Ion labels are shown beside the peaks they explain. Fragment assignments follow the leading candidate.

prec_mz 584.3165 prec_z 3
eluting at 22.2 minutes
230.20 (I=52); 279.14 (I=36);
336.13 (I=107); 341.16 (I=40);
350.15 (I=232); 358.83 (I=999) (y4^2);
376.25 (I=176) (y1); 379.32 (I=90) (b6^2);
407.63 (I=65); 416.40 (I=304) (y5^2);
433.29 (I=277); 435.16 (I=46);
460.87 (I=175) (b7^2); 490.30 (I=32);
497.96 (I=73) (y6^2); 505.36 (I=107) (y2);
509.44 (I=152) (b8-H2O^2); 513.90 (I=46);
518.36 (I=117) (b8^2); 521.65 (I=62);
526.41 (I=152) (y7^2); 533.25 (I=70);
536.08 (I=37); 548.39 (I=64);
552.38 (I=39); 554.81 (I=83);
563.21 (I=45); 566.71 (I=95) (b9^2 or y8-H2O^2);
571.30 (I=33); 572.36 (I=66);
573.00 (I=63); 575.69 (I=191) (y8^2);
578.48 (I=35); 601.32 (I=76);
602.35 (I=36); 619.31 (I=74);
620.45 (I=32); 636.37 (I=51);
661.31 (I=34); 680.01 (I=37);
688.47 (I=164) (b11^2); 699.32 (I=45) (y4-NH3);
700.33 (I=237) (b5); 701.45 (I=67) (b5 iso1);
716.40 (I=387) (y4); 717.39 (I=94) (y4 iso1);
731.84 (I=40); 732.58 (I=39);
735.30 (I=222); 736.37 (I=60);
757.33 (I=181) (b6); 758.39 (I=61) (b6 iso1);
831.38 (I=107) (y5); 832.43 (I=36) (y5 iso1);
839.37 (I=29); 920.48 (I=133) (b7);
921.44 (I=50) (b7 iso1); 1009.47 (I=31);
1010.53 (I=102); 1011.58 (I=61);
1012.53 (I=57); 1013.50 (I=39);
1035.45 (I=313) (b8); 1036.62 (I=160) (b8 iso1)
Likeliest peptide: [TMT6plex]-NLGSVGYDPNEK[TMT6plex]
Match probability: 99%
Lower-ranked matches: none
PTMs: a TMT 6/10/11-plex tag on the N-terminus and a TMT 6/10/11-plex tag on K12
Explained intensity: 65%
Cleavages seen: 7 of 11
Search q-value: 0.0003
Source protein: Propionyl-CoA carboxylase alpha chain, mitochondrial (PCCA, P05165)
Neutral mass: 1749.928 Da
Stretches of unproven order: N1-S4, P9-N10

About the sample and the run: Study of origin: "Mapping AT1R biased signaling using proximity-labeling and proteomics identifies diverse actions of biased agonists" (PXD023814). The origin of the sample is Homo sapiens. Sample conditions: material: cells (streptavidin-enriched proximity-labeled proteins); genotype: doxycycline-inducible AT1R-APEX overexpression; extract: biotin-streptavidin enrichment; method: TMT multiplexed labeling, Orbitrap. The proteins had been digested by trypsin. The experiment used CID for fragmentation. Low-resolution MS/MS; allow 0.5 m/z on fragment masses.